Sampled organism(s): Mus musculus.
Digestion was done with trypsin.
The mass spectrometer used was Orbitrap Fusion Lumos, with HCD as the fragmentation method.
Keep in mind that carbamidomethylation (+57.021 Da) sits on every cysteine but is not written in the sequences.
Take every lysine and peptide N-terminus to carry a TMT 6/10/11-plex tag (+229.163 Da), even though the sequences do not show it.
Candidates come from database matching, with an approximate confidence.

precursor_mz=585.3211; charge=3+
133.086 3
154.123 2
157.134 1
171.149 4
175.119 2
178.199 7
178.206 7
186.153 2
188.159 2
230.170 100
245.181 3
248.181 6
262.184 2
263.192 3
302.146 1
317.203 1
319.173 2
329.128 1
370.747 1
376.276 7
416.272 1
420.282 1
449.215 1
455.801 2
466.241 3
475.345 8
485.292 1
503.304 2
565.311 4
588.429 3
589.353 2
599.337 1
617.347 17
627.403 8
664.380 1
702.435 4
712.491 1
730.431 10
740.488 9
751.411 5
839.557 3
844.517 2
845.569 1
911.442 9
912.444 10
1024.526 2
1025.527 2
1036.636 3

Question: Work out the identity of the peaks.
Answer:
175.12,y1
230.17,cleaved tag
302.15,y3-NH3
317.20,b1
319.17,y3
416.27,b2
449.22,y4-NH3
466.24,y4
485.29,b3-H2O
503.30,b3
565.31,y5
589.35,a4
599.34,b4-H2O
617.35,b4
664.38,y6
702.44,a5
730.43,b5
751.41,y7
911.44,y8
912.44,y8 isotope
1024.53,y9
1025.53,y9 isotope

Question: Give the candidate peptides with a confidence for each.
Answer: SVSNIICSVVFGSR, 99%
Probable co-eluting peptide: GLGLGIVAGSLLVK [z=3] - y1 376.28, y2 475.35, y3 588.43, b5 627.40, b6 740.49, b7 839.56, y6 845.57